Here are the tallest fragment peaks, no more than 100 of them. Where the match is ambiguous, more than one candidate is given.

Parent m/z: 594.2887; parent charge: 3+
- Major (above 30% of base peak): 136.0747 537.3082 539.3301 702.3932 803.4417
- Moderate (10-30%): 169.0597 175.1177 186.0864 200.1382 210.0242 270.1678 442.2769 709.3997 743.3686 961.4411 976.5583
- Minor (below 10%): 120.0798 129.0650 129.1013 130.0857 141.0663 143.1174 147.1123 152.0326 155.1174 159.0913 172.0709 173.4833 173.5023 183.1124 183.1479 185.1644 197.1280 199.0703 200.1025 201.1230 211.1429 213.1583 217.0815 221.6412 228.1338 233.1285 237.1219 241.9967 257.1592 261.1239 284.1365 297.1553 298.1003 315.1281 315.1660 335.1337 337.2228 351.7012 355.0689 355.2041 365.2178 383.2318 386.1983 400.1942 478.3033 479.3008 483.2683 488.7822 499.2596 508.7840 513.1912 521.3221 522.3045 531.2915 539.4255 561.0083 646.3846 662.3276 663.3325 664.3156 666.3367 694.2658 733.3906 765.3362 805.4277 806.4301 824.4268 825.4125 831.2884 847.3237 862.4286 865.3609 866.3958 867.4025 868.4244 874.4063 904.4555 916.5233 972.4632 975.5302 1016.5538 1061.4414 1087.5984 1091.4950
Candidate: GQESEYGNITYPPAVR
Probability: 99%
Alternatives: none in contention
Modifications: none
Precursor error: +0.8 ppm
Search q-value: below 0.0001
Order not fixed by the main ion series: S4-Y6, G7-N8, P13-V15
Peak assignments:
136.0747,Y immonium
169.0597,b2-NH3
172.0709,internal GN
175.1177,y1
186.0864,b2
199.0703,internal ES-H2O
200.1382,internal NI-CO
217.0815,internal ES
221.6412,y4 2+
228.1338,internal NI
233.1285,internal YP-CO
257.1592,y2-NH3
261.1239,internal YP
270.1678,y5 2+
298.1003,b3-NH3
315.1281,b3
335.1337,internal YGN
351.7012,y6 2+
365.2178,internal PPAV
442.2769,y4
513.1912,b5-H2O
522.3045,y5-NH3
539.3301,y5
694.2658,b6
702.3932,y6
803.4417,y7
847.3237,b8-H2O
862.4286,y15 2+
916.5233,y8
1061.4414,b10-H2O
1087.5984,y10

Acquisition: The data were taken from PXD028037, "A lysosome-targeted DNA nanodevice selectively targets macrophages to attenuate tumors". The sample was obtained from Mus musculus. Proteolysis: trypsin. Data were collected with HCD fragmentation on Orbitrap Fusion Lumos.